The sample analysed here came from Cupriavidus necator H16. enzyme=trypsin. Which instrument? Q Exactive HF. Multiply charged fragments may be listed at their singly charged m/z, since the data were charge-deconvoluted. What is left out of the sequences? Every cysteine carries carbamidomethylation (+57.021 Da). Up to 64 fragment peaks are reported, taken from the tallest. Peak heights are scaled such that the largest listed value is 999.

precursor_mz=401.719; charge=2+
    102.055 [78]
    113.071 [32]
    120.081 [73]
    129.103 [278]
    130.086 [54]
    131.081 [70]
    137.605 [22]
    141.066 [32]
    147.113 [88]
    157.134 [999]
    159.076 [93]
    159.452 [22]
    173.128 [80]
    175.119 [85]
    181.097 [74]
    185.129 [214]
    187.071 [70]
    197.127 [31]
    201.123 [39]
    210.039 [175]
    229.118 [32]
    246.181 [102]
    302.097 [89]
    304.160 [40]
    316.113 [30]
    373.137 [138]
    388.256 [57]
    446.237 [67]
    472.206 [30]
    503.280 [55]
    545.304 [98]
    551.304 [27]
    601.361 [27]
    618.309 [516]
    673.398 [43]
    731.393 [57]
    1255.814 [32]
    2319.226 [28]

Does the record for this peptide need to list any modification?
No modification to report.

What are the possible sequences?
ALDDAAVK 0.99

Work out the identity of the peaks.
y1-H2O (129.103), y1-NH3 (130.086), y1 (147.113), a2 (157.134), int(DA-CO) (159.076), b2 (185.129), int(DA) (187.071), int(LD-CO) (201.123), int(LD) (229.118), y2 (246.181), int(DDA) (302.097), int(DDAA) (373.137), y4 (388.256), y5 (503.280), y6 (618.309), y7 (731.393)

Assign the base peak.
What appears at m/z 157.134 is a2, namely the first 2 residues (AL), charge 1+, minus CO.

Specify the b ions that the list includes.
b2.

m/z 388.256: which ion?
Assignment for m/z 388.256: y4, i.e. the last 4 residues (AAVK), charge 1+.

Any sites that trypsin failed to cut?
It has none.